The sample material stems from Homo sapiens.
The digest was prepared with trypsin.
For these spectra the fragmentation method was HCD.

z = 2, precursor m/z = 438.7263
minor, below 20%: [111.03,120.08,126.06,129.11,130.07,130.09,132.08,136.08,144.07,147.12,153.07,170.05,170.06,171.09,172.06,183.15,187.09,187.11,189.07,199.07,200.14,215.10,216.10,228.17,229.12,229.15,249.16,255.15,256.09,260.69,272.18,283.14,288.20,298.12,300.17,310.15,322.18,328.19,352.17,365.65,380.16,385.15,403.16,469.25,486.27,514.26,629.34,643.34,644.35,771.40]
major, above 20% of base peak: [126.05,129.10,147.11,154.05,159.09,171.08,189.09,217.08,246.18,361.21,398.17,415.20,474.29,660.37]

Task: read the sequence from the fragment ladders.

The precursor appears at m/z 438.7263 with charge 2+; its neutral mass is 875.438 Da.

y ladder from the C-terminus, baseline water + proton = 19.018:
y1 147.11: +128.09 = K
y2 246.18: +99.07 = V
y3 361.21: +115.03 = D
y4 474.29: +113.08 = L/I
y5 660.37: +186.08 = W
From the final y ion to the full peptide (MH+): 216.08 = a gap that could be D + T, or E + S

b ions, from the N-terminus, starting at a proton (1.007):
b2 217.08: +216.07 = a gap that could be D + T, or E + S
b3 403.16: +186.08 = W

That gives [gap 216.07]WLDVK; these steps do not settle the rest. Read L as L or I.

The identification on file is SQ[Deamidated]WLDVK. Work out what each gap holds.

SQ[Deamidated] accounts for the 216.07 gap (calc. 216.075).
Its calculated mass is 875.439 Da, and the precursor gives 875.438.

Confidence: near certain
Peak identities: 189.09 = a2; 246.18 = y2; 660.37 = y5; 159.09 = imm W; 217.08 = b2; 415.20 = internal WLD; 361.21 = y3; 147.11 = y1; 129.10 = y1-H2O; 474.29 = y4; 272.18 = internal WL-CO; 300.17 = internal WL; 130.09 = y1-NH3; 228.17 = y2-H2O; 514.26 = internal WLDV; 322.18 = y5-NH3^2; 771.40 = y6-H2O; 643.34 = y5-NH3; 403.16 = b3; 229.12 = internal LD; 229.15 = y2-NH3; 199.07 = b2-H2O; 385.15 = b3-H2O; 328.19 = internal LDV